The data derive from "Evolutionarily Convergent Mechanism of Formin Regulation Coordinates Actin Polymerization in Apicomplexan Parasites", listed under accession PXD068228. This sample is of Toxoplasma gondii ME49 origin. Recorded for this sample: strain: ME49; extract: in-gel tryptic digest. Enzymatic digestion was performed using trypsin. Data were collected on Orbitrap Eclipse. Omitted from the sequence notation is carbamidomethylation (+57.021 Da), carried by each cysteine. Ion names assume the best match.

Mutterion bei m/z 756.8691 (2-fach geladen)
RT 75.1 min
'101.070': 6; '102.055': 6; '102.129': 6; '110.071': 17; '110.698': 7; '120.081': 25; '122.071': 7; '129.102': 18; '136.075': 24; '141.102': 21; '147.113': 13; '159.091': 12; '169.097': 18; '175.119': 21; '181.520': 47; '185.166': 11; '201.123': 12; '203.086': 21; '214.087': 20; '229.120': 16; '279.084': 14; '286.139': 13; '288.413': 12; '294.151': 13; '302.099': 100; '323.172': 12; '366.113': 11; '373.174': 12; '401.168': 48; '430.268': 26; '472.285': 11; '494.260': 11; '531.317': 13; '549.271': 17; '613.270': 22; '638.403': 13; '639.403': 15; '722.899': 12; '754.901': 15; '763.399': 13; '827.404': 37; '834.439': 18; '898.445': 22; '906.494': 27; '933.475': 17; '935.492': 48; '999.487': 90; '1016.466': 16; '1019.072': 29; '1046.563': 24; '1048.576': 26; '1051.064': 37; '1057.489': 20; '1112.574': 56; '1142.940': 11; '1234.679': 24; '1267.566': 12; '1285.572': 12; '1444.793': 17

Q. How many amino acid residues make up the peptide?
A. The peptide has 14 residues.

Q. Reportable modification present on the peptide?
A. Yes, it has oxidation on M13.

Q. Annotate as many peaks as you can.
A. 147.113 y1 | 294.151 y2 | 613.270 y5 | 827.404 y7 | 898.445 y8 | 999.487 y9 | 1112.574 y10 | 302.099 b3 | 401.168 b4 | 129.102 y1-H2O | 549.271 y5-CH4SO | 834.439 y8-CH4SO | 935.492 y9-CH4SO | 1048.576 y10-CH4SO | 373.174 a4 | 286.139 GEV internal | 102.055 Imm-E

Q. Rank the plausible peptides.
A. DGEVITATITSMM(ox)K
Estimated probability: 85%
Also possible: DGEVITATITSM(ox)MK (prob. 10%)
Localization is not certain.

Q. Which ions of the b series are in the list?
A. b3 and b4.

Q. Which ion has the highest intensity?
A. The ion b3 gives the peak at m/z 302.099; it corresponds to the first 3 residues (DGE), charge 1+.